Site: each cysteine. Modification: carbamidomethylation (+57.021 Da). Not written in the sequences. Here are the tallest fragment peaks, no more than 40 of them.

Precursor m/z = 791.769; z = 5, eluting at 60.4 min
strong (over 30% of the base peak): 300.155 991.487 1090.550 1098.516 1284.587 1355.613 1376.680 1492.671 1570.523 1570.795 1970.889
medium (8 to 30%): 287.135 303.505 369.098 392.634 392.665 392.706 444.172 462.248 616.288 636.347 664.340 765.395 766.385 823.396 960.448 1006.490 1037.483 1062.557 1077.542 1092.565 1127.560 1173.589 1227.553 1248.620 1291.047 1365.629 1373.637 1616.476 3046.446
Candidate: DAIVETHGPAVTGGAFDTSGTPFSFHAGEGFEEGRFEK
Reliability: 90%
Other contenders: none
PTMs: none; Calculated monoisotopic mass: 3953.8133 Da; Share of listed intensity explained: 68%; Cleavages seen: 15 of 37; Protein: Eh domain containing/past-1-related (A0A3Q0KGY0); Position in protein: 400-437; Organism: Schistosoma mansoni; Order not shown by the fragments: D1-I3, V4-H7, P9-A10, T12-G13, G14-A15, F16-T21, P22-F25, G30-E32, G34-K38
Assigned peaks: 1284.587 = y11+; 991.487 = b10+; 1090.550 = b11+; 300.155 = b3+; 1970.889 = y17+; 1355.613 = y12+; 1492.671 = y13+; 1098.516 = y9+; 1376.680 = b15+; 823.396 = b8+; 1373.637 = y26-H2O++; 616.288 = PFSFH internal; 636.347 = y5+; 1227.553 = y10+; 1173.589 = b12-H2O+; 766.385 = b7+; 287.135 = TGGA internal; 1248.620 = b13+; 765.395 = y6+; 1062.557 = a11+

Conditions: The sample material stems from Schistosoma mansoni. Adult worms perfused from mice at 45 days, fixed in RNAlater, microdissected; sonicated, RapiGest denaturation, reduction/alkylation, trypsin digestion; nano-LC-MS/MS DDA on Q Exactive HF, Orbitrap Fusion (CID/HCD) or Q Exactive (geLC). Sample details: material: esophageal fragment; time: adult, 45 days after mouse infection. Proteolysis was carried out with trypsin.